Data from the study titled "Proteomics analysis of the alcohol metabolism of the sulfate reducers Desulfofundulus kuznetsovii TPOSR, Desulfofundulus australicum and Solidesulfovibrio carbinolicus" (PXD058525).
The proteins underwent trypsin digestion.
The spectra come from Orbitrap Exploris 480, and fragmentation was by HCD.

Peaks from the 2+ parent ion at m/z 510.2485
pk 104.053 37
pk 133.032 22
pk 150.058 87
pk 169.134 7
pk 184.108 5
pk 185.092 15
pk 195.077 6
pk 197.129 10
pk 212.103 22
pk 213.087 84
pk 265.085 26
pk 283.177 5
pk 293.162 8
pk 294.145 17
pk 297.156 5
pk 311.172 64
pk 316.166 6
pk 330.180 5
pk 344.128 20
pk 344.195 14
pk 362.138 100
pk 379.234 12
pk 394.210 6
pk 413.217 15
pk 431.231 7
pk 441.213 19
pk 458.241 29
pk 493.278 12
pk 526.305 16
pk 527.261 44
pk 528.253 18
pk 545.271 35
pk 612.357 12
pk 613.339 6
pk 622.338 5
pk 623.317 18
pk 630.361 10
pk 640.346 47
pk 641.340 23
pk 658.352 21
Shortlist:
* NPVFSLPDM, firm, 99%
Formula: C46H70N10O14S
Monoisotopic mass: 1018.4794 Da
Backbone bonds with an ion: 7 of 8
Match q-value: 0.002
Protein match: sulfate adenylyltransferase (SAMN02745219_03055, A0A1M6L4S9)
Precursor neutral mass: 1018.482 Da
Termini: one end was not made by the enzyme
Stretches of unproven order: N1-P2
Fragment annotation: y3 362.138, y1 150.058, internal PD 213.087, b3 311.172, b6-H2O 640.346, b5-H2O 527.261, imm M 104.053, b5 545.271, b4 458.241, y2 265.085, b2 212.103, b6 658.352, y3-H2O 344.128, b4-NH3 441.213, b3-NH3 294.145, internal PD-CO 185.092, internal PVF 344.195, a6 630.361, internal PV 197.129, b3-H2O 293.162, internal PV-CO 169.134, internal PVFS 431.231, b2-NH3 195.077, a3 283.177, a2 184.108